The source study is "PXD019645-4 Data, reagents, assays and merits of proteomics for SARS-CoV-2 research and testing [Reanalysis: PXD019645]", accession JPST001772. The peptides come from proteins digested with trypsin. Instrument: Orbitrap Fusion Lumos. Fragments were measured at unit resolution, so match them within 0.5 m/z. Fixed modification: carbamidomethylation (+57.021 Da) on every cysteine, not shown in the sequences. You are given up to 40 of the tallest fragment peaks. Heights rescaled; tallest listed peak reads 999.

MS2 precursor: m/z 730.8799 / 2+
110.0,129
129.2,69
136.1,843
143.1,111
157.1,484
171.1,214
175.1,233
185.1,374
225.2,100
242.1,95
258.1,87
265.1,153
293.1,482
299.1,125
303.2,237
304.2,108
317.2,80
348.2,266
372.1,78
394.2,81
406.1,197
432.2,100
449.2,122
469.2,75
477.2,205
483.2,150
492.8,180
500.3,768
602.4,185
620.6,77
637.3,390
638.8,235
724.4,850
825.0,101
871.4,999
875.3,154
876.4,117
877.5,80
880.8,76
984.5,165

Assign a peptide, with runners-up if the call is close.
ALYELFSHPVER
Assignment confidence: confident

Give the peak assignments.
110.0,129 imm H
129.2,69 ?
136.1,843 imm Y
143.1,111 ?
157.1,484 a2 or y1-H2O
171.1,214 ?
175.1,233 y1
185.1,374 b2
225.2,100 ?
242.1,95 ?
258.1,87 ?
265.1,153 ?
293.1,482 ?
299.1,125 ?
303.2,237 ?
304.2,108 y2
317.2,80 ?
348.2,266 b3
372.1,78 ?
394.2,81 ?
406.1,197 ?
432.2,100 ?
449.2,122 a4
469.2,75 ?
477.2,205 b4
483.2,150 y4-NH3
492.8,180 y8²⁺
500.3,768 y4
602.4,185 ?
620.6,77 ?
637.3,390 y5
638.8,235 y10²⁺
724.4,850 y6
825.0,101 ?
871.4,999 y7
875.3,154 ?
876.4,117 ?
877.5,80 ?
880.8,76 ?
984.5,165 y8

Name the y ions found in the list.
y1, y2, y4, y5, y6, y7, y8 and y10.

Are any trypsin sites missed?
No missed sites.